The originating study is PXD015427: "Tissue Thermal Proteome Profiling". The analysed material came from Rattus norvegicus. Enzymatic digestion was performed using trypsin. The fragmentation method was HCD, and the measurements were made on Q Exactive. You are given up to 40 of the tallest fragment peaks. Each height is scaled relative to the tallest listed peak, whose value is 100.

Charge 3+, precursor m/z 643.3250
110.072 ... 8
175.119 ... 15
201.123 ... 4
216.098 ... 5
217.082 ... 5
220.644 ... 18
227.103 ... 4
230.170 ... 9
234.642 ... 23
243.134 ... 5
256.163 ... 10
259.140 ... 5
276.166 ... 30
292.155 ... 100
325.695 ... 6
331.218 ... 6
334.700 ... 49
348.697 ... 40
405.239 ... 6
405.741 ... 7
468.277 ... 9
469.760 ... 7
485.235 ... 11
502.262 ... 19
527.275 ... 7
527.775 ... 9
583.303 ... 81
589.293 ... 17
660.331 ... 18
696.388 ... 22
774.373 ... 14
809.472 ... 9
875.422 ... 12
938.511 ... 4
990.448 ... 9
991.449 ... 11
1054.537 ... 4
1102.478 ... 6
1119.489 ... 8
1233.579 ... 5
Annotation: y(1) +R at 175.119 | y(2) +T at 276.166 | y(4) +PE at 502.262 | y(5) +S at 589.293 | y(6) +A at 660.331 | y(7) +N at 774.373 | y(8) +T at 875.422 | y(9) +D at 990.448 | y(10) +E at 1119.489 | b(1) +(tmt)-T at 331.218 | b(2) +H at 468.277 | b(2)^2 at 234.642 | b(3) +D at 583.303 | b(3)^2 at 292.155 | b(4) +I at 696.388 | b(4)^2 at 348.697 | b(5) +L at 809.472 | b(5)^2 at 405.239 | b(6) +E at 938.511 | b(6)^2 at 469.760 | b(7)^2 +D at 527.275 | y(2)-NH3 at 259.140 | y(4)-NH3 at 485.235 | internal-TN at 216.098 | internal-DT at 217.082 | internal-PE at 227.103 | internal-LE at 243.134 | Imm-H at 110.072 | cleaved tag at 230.170 | b(7)^2+i at 527.775
Suggested sequence: (tmt)-THDILEDTNASPETR, almost certain, 99%
Elemental formula: C77[13C]4H131N22[15N]O31
Calculated monoisotopic mass: 1926.9486 Da
Precursor mass error: +2.4 ppm
Bonds covered: 13 of 14